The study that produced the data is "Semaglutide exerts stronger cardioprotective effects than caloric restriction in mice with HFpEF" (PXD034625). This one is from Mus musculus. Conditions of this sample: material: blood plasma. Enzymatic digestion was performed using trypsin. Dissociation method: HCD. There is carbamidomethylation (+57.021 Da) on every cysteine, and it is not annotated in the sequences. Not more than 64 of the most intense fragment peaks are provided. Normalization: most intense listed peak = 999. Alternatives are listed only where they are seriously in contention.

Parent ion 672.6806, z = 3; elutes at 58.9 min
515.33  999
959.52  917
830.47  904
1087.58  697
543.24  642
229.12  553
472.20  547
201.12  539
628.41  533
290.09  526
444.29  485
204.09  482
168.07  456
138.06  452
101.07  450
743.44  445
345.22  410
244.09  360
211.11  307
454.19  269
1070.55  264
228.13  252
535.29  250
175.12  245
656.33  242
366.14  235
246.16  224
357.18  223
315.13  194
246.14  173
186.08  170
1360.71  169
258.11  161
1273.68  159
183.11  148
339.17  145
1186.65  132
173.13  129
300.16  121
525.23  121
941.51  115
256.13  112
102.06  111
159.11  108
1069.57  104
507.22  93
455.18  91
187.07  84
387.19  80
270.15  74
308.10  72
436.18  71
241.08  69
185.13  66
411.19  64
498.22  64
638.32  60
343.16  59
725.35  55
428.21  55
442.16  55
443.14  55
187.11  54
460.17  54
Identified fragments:
- y1, 175.12
- y2, 246.16
- y3, 345.22
- y4, 444.29
- y5, 515.33
- y6, 628.41
- y7, 743.44
- y8, 830.47
- y9, 959.52
- y10, 1087.58
- y11, 1186.65
- y12, 1273.68
- y13, 1360.71
- b2, 229.12
- b3, 357.18
- b4, 472.20
- b5, 543.24
- b6, 656.33
- y9-H2O, 941.51
- y10-H2O, 1069.57
- y10-NH3, 1070.55
- y10-H2O(2+), 535.29
- b2-H2O, 211.11
- b3-H2O, 339.17
- b4-H2O, 454.19
- b4-NH3, 455.18
- b5-H2O, 525.23
- b6-H2O, 638.32
- b7-H2O, 725.35
- a1, 102.06
- a2, 201.12
- internal SV-CO, 159.11
- internal AL, 185.13
- internal DA, 187.07
- internal SV, 187.11
- internal VQ, 228.13
- internal QD, 244.09
- internal QE, 258.11
- internal DAL, 300.16
- internal QDA, 315.13
- internal VQD, 343.16
- internal DALS, 387.19
- internal QDAL, 428.21
- internal QESD, 460.17
- immonium Q, 101.07
Possible sequences: {"T[Formyl]VQDALSSVQESDIAVVAR": 0.50, "[Formyl]-TVQDALSSVQESDIAVVAR": 0.20}
The fragments leave the site open.
Measured neutral mass: 2015.020 Da